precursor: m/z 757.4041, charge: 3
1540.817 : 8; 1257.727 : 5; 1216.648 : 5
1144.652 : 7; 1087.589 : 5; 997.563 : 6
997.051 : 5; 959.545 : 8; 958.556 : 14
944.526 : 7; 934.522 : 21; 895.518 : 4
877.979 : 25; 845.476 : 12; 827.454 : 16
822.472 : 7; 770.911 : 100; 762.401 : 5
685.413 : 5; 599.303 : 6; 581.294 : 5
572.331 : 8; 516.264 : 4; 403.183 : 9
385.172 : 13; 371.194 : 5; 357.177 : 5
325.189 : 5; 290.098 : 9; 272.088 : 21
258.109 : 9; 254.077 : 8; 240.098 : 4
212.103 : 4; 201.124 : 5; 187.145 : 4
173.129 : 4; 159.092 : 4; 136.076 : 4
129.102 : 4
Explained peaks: 572.331: y(4), 685.413: y(5), 822.472: y(6), 959.545: y(7), 1087.589: y(8), 1216.648: y(9), 1540.817: y(12), 770.911: y(12)++, 877.979: y(14)++, 934.522: y(15)++, 290.098: b(3), 403.183: b(4), 516.264: b(5), 827.454: b(8), 762.401: y(12)-NH3++, 272.088: b(3)-H2O, 385.172: b(4)-H2O, 599.303: b(6)-H2O, 173.129: int(SL-CO), 201.124: int(SL), 212.103: int(PN), 325.189: int(IPN), 357.177: int(NIE)
Potential peptides:
1) DSSLLTIPNIEQHHLHLFR: high
PTMs: none | Calculated monoisotopic mass: 2269.1967 Da | Precursor error: -2.8 ppm | Matched intensity: 74% | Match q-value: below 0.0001 | Protein match: Activating signal cointegrator 1 complex subunit 3 (Ascc3, E9PZJ8)
Likely co-fragmented peptide: EQLWLANEGLITK, charge 2, m/z 757.92; its peaks: 258.109: b(2), 371.194: b(3), 845.476: y(8), 958.556: y(9), 1257.727: y(11)

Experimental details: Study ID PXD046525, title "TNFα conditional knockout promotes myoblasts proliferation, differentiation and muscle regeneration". Sample source (organism): Mus musculus. Sample conditions: material: primary myoblasts; genotype: floxed control (Tnf flox); time: 2 days differentiation; extract: nuclear protein fraction. Digestion was done with trypsin. Which instrument and fragmentation? Orbitrap Exploris 480 and HCD.